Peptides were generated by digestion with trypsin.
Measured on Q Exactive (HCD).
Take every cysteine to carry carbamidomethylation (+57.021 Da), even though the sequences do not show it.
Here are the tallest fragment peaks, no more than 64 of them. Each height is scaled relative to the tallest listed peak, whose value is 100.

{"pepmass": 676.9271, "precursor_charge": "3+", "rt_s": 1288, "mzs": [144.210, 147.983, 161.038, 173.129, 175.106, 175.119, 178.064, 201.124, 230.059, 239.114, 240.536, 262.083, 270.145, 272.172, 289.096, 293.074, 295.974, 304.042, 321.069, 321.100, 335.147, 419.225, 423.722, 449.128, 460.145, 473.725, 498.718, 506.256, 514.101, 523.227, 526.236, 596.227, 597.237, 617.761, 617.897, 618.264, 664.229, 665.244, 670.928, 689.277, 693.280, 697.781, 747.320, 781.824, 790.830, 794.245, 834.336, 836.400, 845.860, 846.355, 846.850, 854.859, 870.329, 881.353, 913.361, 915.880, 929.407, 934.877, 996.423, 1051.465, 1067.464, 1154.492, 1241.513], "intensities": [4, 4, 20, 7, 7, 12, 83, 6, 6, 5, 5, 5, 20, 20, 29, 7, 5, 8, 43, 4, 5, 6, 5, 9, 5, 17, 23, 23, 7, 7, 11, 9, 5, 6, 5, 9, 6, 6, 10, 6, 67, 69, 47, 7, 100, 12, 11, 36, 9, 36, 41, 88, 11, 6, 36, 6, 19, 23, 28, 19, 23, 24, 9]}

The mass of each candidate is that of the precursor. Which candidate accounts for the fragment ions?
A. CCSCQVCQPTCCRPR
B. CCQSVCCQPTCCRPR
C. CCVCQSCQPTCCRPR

Chosen: B (CCQSVCCQPTCCRPR). Ion matches (b and y): 7 for A, 11 for B and 7 for C.

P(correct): 99%
Peak annotations: y1 175.119, internal TC 262.083, y2 272.172, internal CQ 289.096, a2 293.074, b2 321.069, b3 449.128, y7 2+ 473.725, y9 2+ 617.761, y9 2+ M+1 618.264, precursor-H2O 3+ 670.928, y10-NH3 2+ 689.277, y10 2+ 697.781, y11 2+ 747.320, y12-H2O 2+ 781.824, y12 2+ 790.830, y13-H2O 2+ 845.860, y13-NH3 2+ 846.355, y13-NH3 2+ M+1 846.850, y13 2+ 854.859, y7-NH3 929.407, y14 2+ 934.877